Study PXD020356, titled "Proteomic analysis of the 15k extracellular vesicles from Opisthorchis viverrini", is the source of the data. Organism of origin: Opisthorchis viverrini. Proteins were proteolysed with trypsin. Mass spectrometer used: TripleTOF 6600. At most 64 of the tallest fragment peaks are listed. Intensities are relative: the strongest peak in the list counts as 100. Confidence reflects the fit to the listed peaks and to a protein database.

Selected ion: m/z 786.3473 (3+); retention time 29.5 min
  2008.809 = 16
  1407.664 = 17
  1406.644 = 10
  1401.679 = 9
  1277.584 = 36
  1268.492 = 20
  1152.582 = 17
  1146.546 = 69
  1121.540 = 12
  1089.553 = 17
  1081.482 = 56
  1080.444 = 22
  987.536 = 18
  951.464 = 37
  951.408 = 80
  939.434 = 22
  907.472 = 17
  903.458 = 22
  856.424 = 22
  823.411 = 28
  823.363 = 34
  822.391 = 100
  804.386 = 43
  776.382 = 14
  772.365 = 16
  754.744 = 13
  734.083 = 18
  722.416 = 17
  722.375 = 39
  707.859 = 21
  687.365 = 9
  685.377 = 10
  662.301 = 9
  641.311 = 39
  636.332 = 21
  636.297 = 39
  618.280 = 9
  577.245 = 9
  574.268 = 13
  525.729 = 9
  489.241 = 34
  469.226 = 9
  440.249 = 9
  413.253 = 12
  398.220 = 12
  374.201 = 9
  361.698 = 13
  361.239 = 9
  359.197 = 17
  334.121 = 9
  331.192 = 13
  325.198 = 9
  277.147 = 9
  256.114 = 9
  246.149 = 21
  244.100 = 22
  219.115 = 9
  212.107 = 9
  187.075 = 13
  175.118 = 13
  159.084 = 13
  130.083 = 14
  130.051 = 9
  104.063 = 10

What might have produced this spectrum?
- AFVHWYVGEGMEEGEFNEAR (prob. 0.99)

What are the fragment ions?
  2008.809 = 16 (none)
  1407.664 = 17 (none)
  1406.644 = 10 (b12)
  1401.679 = 9 (none)
  1277.584 = 36 (b11)
  1268.492 = 20 (none)
  1152.582 = 17 (none)
  1146.546 = 69 (b10)
  1121.540 = 12 (none)
  1089.553 = 17 (none)
  1081.482 = 56 (none)
  1080.444 = 22 (y9)
  987.536 = 18 (none)
  951.464 = 37 (none)
  951.408 = 80 (y8)
  939.434 = 22 (none)
  907.472 = 17 (none)
  903.458 = 22 (b7)
  856.424 = 22 (none)
  823.411 = 28 (none)
  823.363 = 34 (none)
  822.391 = 100 (none)
  804.386 = 43 (b6)
  776.382 = 14 (none)
  772.365 = 16 (none)
  754.744 = 13 (none)
  734.083 = 18 (none)
  722.416 = 17 (none)
  722.375 = 39 (none)
  707.859 = 21 (none)
  687.365 = 9 (none)
  685.377 = 10 (none)
  662.301 = 9 (none)
  641.311 = 39 (b5)
  636.332 = 21 (none)
  636.297 = 39 (y5)
  618.280 = 9 (none)
  577.245 = 9 (none)
  574.268 = 13 (none)
  525.729 = 9 (none)
  489.241 = 34 (y4)
  469.226 = 9 (none)
  440.249 = 9 (none)
  413.253 = 12 (none)
  398.220 = 12 (none)
  374.201 = 9 (none)
  361.698 = 13 (none)
  361.239 = 9 (none)
  359.197 = 17 (none)
  334.121 = 9 (none)
  331.192 = 13 (none)
  325.198 = 9 (none)
  277.147 = 9 (none)
  256.114 = 9 (none)
  246.149 = 21 (none)
  244.100 = 22 (none)
  219.115 = 9 (b2)
  212.107 = 9 (none)
  187.075 = 13 (none)
  175.118 = 13 (y1)
  159.084 = 13 (none)
  130.083 = 14 (none)
  130.051 = 9 (none)
  104.063 = 10 (none)

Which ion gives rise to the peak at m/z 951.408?
The peak at m/z 951.408 is y8: the last 8 residues (EGEFNEAR), charge 1+.